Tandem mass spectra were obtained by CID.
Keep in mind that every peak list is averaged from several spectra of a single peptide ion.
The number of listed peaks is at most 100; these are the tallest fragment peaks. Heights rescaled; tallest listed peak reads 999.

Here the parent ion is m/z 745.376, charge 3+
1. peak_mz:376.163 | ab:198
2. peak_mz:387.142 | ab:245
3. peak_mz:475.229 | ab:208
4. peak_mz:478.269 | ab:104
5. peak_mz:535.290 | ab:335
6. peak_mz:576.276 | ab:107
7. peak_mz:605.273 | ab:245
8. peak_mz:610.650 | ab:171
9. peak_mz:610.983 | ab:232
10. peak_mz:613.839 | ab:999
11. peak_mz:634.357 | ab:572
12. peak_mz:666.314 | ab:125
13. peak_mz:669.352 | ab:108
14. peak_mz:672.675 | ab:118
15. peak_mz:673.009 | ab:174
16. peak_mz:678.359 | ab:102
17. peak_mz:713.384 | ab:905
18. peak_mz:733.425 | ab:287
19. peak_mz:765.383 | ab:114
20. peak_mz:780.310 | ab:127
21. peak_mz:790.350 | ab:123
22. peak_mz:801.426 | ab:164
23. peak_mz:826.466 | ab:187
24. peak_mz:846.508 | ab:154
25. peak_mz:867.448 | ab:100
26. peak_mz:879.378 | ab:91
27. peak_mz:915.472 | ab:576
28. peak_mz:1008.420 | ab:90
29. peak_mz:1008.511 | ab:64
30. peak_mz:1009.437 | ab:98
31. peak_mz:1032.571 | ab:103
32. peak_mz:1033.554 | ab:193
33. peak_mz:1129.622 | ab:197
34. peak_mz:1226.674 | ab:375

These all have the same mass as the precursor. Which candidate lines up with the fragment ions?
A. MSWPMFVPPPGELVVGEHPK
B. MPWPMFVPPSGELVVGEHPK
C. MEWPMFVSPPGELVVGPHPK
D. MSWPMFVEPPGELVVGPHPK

Select D (MSWPMFVEPPGELVVGPHPK).

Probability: 0.99
Fragment annotation: {"376.163": "internal-PMF", "387.142": "b3-H2O", "475.229": "internal-PMFV", "478.269": "y4", "535.290": "y5", "610.650": "y17 3+", "610.983": "y17 3+ isotope", "613.839": "y12 2+", "634.357": "y6", "669.352": "y13-H2O 2+", "672.675": "y18 3+", "673.009": "y18 3+ isotope", "678.359": "y13 2+", "733.425": "y7", "780.310": "b6", "801.426": "y15 2+", "846.508": "y8", "879.378": "b7", "915.472": "y17 2+", "1008.420": "b8", "1008.511": "y18 2+", "1009.437": "b8 isotope", "1032.571": "y10", "1129.622": "y11", "1226.674": "y12"}